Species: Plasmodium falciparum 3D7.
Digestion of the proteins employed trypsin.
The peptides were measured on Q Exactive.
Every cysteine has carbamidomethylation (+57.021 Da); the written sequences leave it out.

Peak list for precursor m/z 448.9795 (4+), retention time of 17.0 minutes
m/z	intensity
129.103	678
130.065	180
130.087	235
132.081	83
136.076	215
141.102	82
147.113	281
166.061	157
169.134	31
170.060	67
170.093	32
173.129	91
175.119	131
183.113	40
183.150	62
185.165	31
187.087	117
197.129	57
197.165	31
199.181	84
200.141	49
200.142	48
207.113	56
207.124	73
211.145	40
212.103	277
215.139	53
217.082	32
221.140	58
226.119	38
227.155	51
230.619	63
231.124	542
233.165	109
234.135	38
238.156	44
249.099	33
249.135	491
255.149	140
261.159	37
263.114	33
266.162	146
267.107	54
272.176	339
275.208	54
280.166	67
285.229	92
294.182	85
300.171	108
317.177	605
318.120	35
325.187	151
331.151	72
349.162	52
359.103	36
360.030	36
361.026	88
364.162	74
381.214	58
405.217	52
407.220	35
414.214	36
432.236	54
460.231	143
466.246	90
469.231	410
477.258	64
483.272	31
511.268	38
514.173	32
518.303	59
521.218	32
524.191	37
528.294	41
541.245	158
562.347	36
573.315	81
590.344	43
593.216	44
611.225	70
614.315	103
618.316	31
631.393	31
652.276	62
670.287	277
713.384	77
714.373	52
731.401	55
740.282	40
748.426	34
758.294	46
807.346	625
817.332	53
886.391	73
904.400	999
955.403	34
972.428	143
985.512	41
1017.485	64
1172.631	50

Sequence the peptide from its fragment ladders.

Neutral mass 1791.889 Da (precursor m/z 448.9795, 4+).

Reading the y ions from the C-terminus, with water plus a proton (19.018) as the start:
y1 147.113: +128.095 = K
y2 294.182: +147.069 = F
y3 381.214: +87.032 = S
y4 541.245: +160.031 = C(+57.02)
y5 670.287: +129.042 = E
y6 807.346: +137.059 = H
y7 904.400: +97.054 = P
y8 1017.485: +113.085 = L/I
From the final y ion to the full peptide (MH+): 775.41 = residues not identified by this step

b ladder (N-terminus first), start = proton (1.007):
b2 266.162: +265.155 = a gap, perhaps H + K
b4 477.258: +211.096 = a gap, perhaps N + P
b5 590.344: +113.086 = L/I

Joining the ladders at b 590.344 and y 1017.485: 186.07 = W

Combined: <265.155><211.096>LWLPHECSFK. These steps give only the mass of each gap. Any L could be I.

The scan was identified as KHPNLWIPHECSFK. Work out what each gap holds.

265.155: KH, 265.154 by calculation
211.096: PN, 211.096 by calculation
The peptide's calculated mass is 1791.888 Da.

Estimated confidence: almost certain, 99%
Fragment annotation:
* 129.10 = y1-H2O
* 130.09 = y1-NH3
* 147.11 = y1
* 230.62 = b4-NH3 2+
* 249.14 = b2-NH3
* 266.16 = b2
* 294.18 = y2
* 325.19 = PNL internal
* 349.16 = HPN internal
* 364.16 = PHE internal
* 381.21 = y3
* 414.21 = NLW internal
* 460.23 = b4-NH3
* 477.26 = b4
* 511.27 = PNLW internal
* 514.17 = HECS internal
* 524.19 = PHEC internal
* 541.25 = y4
* 562.35 = a5
* 573.32 = b5-NH3
* 590.34 = b5
* 611.23 = PHECS internal
* 618.32 = b10-NH3 2+
* 652.28 = y5-H2O
* 670.29 = y5
* 758.29 = PHECSF internal
* 807.35 = y6
* 886.39 = y7-H2O
* 904.40 = y7
* 1017.49 = y8